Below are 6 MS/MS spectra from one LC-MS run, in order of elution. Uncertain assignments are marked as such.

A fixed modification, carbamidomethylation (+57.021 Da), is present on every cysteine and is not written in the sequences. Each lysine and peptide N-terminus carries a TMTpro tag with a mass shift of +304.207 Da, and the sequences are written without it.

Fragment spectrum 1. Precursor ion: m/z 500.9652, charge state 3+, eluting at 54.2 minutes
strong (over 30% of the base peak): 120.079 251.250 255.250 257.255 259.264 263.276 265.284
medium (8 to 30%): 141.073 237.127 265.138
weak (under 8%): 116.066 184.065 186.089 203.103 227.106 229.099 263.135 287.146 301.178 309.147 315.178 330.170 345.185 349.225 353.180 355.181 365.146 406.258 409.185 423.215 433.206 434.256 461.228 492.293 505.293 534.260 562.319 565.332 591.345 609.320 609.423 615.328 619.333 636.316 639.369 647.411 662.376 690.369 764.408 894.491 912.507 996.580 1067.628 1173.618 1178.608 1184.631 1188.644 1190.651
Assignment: EAGGAFGKR
Probability correct: 0.90
Close rivals: none
Mods: only the fixed ones | Backbone bonds with an ion: 5 of 8 | Stretches of unproven order: F6-R9
Peak assignments:
- immonium F, 120.079
- y4++, 406.258
- b1+, 434.256
- b2+, 505.293
- b3+, 562.319
- a4+, 591.345
- b4+, 619.333
- y3-NH3+, 647.411
- a5+, 662.376
- b5+, 690.369
- y7+, 996.580
- y8+, 1067.628

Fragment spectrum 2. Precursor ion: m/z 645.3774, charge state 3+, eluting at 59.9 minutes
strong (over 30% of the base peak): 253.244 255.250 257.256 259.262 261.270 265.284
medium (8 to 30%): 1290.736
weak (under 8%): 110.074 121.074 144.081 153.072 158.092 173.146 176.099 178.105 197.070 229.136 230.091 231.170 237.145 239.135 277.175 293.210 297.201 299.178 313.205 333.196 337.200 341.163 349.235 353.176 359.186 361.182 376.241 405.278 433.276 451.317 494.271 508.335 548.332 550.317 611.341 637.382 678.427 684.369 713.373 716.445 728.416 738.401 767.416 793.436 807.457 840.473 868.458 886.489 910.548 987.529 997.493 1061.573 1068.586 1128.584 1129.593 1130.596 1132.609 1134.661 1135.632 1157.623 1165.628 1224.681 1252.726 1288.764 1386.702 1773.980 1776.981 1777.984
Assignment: KTVEGEACK
Probability correct: 0.90
Close rivals: none
Mods: only the fixed ones | Backbone bonds with an ion: 5 of 8 | Stretches of unproven order: K1-V3, G5-E6
Peak assignments:
- y1+, 451.317
- y2+, 611.341
- y5+, 868.458
- y6+, 997.493
- b6+, 1252.726

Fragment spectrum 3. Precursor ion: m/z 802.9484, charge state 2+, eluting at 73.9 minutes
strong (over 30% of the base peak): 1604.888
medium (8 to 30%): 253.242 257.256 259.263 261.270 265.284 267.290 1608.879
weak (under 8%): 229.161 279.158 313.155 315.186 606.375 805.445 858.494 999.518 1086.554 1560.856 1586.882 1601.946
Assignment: TLSPTGNISSAPR
Probability correct: 0.60
Close rivals: none
Peak assignments:
- b3+, 606.375
- y10+, 999.518
- y11+, 1086.554
- precursor+, 1604.888

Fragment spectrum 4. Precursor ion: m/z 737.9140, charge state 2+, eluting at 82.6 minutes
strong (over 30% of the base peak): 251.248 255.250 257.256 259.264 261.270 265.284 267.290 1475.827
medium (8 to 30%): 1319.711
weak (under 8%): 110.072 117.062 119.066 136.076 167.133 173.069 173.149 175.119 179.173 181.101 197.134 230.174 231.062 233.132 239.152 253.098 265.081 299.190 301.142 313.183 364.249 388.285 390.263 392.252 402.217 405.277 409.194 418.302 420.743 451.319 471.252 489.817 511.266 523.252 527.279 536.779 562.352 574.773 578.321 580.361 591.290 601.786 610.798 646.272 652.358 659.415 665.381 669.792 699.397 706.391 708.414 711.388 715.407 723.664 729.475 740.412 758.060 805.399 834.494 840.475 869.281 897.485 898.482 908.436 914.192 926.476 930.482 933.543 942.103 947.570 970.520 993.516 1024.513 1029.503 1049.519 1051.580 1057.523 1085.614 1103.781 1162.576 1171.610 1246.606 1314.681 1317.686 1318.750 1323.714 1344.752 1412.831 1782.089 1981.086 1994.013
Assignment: LCGPYEK
Probability correct: 0.90
Close rivals: none
Mods: only the fixed ones | Backbone bonds with an ion: 5 of 6 | Stretches of unproven order: P4-Y5
Peak assignments:
- immonium Y, 136.076
- b1+, 418.302
- y4++, 420.743
- y1+, 451.319
- y2-H2O+, 562.352
- b2+, 578.321
- y2+, 580.361
- y4+, 840.475
- y5+, 897.485
- b6+, 1024.513
- y6+, 1057.523

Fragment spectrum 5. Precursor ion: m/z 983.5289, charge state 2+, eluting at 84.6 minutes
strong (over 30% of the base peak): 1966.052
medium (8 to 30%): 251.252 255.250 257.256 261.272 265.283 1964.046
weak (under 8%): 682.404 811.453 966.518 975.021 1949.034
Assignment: YTLENGYNANAK
Probability correct: 0.60
Close rivals: none
Peak assignments:
- b3+, 682.404
- b4+, 811.453
- precursor-NH3++, 975.021
- precursor+, 1966.052

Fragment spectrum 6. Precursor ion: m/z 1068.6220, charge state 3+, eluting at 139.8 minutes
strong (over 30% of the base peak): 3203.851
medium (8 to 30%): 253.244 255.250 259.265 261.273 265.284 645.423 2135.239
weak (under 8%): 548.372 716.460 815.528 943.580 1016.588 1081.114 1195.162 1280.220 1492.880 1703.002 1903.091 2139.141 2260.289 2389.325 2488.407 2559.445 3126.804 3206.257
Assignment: AAVAWEAGKPLSIEEVEVAPPK
Probability correct: 0.90
Close rivals: none
Mods: only the fixed ones | Backbone bonds with an ion: 9 of 21 | Stretches of unproven order: A1-K9, P10-L11, S12-E14, P21-K22
Peak assignments:
- y2+, 548.372
- y3+, 645.423
- y4+, 716.460
- y5+, 815.528
- b14++, 1016.588
- b15++, 1081.114
- b17++, 1195.162
- b19++, 1280.220
- b9+, 1492.880
- b11+, 1703.002
- b16+, 2260.289
- b17+, 2389.325
- b18+, 2488.407
- b19+, 2559.445
- precursor+, 3203.851

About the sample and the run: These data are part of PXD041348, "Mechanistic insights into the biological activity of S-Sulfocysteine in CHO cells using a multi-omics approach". Source organism: Cricetulus griseus. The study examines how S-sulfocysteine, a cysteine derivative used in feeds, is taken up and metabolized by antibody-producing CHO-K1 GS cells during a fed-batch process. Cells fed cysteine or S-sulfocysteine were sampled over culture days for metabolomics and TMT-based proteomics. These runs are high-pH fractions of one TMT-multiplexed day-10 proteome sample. Recorded for this sample: run type: fraction series; strain: CHO-K1 GS; material: cells; extract: tryptic peptides, high pH reversed-phase fraction; fraction: fraction 3. The sample was digested using trypsin. Acquired on timsTOF Pro.